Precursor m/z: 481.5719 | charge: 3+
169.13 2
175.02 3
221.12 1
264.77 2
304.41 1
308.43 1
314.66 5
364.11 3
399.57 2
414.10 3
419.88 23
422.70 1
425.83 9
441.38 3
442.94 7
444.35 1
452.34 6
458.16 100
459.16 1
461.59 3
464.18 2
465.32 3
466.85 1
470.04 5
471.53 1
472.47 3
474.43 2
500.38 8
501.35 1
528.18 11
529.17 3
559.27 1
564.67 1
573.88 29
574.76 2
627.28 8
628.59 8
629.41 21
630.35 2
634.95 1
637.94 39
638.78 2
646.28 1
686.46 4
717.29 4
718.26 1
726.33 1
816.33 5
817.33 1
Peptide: APQFDSAVVSHER
ID confidence: 0.99
Formula: C62H95N19O21; Calculated monoisotopic mass: 1441.6950 Da; Mass error: -0.8 ppm; Matched intensity: 75%; Cleavages seen: 10 of 12; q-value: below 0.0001; Protein: Uncharacterized protein (BEMITA_LOCUS13044, A0A9P0AKI9); Order not shown by the fragments: S10-E12
Labelled peaks: 175.02 y1 | 528.18 y4 | 264.77 y4^2+ | 627.28 y5 | 726.33 y6 | 364.11 y6^2+ | 442.94 y8^2+ | 500.38 y9^2+ | 573.88 y10^2+ | 637.94 y11^2+ | 425.83 y11^3+ | 686.46 y12^2+ | 646.28 b6 | 717.29 b7 | 816.33 b8 | 419.88 y11-H2O^3+ or y11-NH3^3+ | 458.16 b9^2+ or y12^3+ | 529.17 y4 isotope | 718.26 b7 isotope | 817.33 b8 isotope

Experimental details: The analysed material came from Bemisia tabaci. Recorded for this sample: material: whole adult insects; medium: cotton seedlings. The proteins were cleaved with trypsin. For these measurements the instrument was LTQ Orbitrap Velos. Fragment masses are of low resolution, good to about 0.5 m/z.